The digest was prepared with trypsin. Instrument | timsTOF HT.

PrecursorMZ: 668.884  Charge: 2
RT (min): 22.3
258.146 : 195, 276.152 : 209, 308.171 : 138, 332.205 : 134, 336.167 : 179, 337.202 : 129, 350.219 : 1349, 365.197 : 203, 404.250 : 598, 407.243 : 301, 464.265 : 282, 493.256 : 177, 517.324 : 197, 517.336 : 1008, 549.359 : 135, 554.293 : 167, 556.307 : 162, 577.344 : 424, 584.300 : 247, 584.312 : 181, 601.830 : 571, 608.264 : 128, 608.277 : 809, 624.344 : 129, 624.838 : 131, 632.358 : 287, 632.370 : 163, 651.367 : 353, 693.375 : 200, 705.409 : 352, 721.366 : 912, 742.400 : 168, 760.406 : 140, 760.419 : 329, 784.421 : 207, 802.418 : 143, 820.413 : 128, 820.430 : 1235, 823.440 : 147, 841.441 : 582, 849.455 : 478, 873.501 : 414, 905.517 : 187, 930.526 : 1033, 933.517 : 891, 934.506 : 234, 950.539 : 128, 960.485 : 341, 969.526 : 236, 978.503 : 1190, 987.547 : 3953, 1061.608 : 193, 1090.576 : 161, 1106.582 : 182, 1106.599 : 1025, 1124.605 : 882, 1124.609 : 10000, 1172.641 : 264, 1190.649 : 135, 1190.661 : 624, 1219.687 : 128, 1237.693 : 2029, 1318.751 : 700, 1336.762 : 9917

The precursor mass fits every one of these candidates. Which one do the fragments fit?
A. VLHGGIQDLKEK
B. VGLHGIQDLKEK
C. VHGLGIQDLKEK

A: VLHGGIQDLKEK. The b and y ions that match come to 19 for A, 16 for B and 16 for C.

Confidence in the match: near certain
Peak assignments:
* 276.152 = y2
* 404.250 = y3
* 517.336 = y4
* 632.358 = y5
* 760.419 = y6
* 873.501 = y7
* 930.526 = y8
* 987.547 = y9
* 1124.605 = y10
* 1237.693 = y11
* 350.219 = b3
* 407.243 = b4
* 464.265 = b5
* 577.344 = b6
* 705.409 = b7
* 820.430 = b8
* 933.517 = b9
* 1061.608 = b10
* 1190.649 = b11
* 258.146 = y2-H2O
* 742.400 = y6-H2O
* 969.526 = y9-H2O
* 1106.599 = y10-H2O
* 554.293 = y10-NH3++
* 1219.687 = y11-H2O
* 332.205 = b3-H2O
* 802.418 = b8-H2O
* 1172.641 = b11-H2O
* 905.517 = a9
* 1336.762 = prec
* 308.171 = int. LHG